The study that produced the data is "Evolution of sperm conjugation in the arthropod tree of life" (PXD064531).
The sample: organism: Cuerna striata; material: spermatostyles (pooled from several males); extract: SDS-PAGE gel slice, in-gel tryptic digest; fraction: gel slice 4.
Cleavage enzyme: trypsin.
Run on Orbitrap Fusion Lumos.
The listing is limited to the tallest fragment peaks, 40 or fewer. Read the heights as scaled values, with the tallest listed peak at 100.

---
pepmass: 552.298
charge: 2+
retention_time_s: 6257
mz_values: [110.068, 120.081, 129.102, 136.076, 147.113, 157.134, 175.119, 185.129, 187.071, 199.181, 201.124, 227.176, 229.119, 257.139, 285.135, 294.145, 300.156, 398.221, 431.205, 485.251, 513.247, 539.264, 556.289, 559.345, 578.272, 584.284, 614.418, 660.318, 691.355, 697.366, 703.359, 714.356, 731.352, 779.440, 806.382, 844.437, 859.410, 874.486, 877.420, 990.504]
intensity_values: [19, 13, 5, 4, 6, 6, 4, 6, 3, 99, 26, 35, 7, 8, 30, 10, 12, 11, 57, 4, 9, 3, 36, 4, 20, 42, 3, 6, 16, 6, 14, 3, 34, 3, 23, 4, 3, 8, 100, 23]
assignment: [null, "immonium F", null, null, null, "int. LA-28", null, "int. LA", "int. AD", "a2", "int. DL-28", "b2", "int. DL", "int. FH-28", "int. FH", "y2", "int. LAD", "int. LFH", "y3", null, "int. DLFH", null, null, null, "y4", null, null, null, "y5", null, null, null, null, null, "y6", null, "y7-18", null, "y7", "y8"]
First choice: LLADLFHFQ
Estimated probability: 0.99
Also possible: none
PTMs: none
Formula: C54H78N12O13
Calculated mass: 1102.5811 Da
Matched intensity: 71%
Backbone bonds with an ion: 7 of 8
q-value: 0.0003
Protein match: Putative hydroxypyruvate isomerase (g.18730, A0A1B6GYA6)
Residues: 131-139
Observed mass: 1102.581 Da
Residues whose order the peaks leave open: F8-Q9